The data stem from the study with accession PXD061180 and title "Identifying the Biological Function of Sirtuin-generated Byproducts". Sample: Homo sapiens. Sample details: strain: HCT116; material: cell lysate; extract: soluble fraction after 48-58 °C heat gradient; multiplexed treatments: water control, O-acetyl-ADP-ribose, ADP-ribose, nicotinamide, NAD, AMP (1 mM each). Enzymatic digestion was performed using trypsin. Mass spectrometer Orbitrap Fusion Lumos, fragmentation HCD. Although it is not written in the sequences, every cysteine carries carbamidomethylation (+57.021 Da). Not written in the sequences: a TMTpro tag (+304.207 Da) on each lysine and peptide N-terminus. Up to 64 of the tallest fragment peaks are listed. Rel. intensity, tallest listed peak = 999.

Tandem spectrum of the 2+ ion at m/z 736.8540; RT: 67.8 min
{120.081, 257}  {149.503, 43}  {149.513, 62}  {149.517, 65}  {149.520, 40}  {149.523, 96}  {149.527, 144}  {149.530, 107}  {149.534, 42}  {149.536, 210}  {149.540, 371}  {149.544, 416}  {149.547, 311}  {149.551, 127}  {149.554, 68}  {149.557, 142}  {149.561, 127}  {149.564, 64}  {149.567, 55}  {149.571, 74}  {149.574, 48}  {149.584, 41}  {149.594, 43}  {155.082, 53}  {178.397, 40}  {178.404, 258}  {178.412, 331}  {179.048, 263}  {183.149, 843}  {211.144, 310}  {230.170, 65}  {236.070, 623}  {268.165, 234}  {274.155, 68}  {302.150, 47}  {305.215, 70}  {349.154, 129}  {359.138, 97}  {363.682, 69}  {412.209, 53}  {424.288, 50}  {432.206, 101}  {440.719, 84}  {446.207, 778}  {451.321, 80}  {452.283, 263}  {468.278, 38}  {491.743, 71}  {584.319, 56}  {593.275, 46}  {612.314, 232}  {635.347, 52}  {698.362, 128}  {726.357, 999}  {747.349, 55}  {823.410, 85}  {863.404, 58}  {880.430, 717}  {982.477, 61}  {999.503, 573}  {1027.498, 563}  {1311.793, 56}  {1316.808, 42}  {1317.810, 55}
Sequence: FCNPGFPIGC (prob. 0.99)
Formula: C60[13C]7H98N14[15N]2O17S2
Share of listed intensity explained: 63%
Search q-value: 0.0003
Source protein: Transmembrane 9 superfamily member 2 (TM9SF2, Q99805)
Residues: 173-182
Termini: one end was not made by the enzyme
Interpreted peaks: 120.081 (immonium F), 155.082 (int(PG)), 179.048 (y1), 183.149 (int(PI-CO)), 211.144 (int(PI)), 236.070 (y2), 268.165 (int(PIG)), 302.150 (int(PGF)), 305.215 (tag ion), 349.154 (y3), 424.288 (a1), 446.207 (y4), 452.283 (b1), 584.319 (a2), 593.275 (y5), 612.314 (b2), 698.362 (a3), 726.357 (b3), 747.349 (y7), 823.410 (b4), 863.404 (b5-NH3), 880.430 (b5), 999.503 (a6), 1027.498 (b6)